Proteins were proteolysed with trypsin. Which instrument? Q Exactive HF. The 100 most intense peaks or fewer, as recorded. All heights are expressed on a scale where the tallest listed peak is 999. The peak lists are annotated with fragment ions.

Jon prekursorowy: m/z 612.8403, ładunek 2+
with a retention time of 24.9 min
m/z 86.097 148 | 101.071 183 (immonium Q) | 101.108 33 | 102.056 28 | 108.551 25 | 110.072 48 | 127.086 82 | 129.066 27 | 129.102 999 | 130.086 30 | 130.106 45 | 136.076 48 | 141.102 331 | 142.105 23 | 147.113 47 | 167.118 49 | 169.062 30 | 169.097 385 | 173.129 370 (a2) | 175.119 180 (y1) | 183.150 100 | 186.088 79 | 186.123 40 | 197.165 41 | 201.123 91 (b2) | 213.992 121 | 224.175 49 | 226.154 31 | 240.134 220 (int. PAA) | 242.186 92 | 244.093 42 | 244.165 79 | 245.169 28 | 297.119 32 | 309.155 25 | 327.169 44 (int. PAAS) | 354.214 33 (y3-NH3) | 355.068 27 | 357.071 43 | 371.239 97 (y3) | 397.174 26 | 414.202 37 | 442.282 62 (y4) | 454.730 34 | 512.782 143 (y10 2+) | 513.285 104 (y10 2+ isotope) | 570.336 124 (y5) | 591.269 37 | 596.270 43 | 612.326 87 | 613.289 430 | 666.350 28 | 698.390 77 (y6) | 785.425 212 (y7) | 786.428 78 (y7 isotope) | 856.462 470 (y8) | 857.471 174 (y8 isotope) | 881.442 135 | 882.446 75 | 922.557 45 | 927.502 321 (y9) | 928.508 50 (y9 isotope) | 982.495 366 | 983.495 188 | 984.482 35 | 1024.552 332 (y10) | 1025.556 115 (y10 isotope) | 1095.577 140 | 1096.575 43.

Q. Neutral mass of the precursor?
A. 1223.666 Da = 2 × (m/z − 1.00728).

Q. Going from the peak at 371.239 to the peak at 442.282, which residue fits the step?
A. The gap comes to 71.043. The residue that fits is alanine (A), residue mass 71.037.

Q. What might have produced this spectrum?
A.
- TVPAASQQAPVR	99%

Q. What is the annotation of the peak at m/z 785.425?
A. Identity of m/z 785.425: y7 - the last 7 residues (SQQAPVR), charge 1+.

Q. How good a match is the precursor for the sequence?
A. A theoretical m/z of 612.8384 puts the error at +3.1 ppm.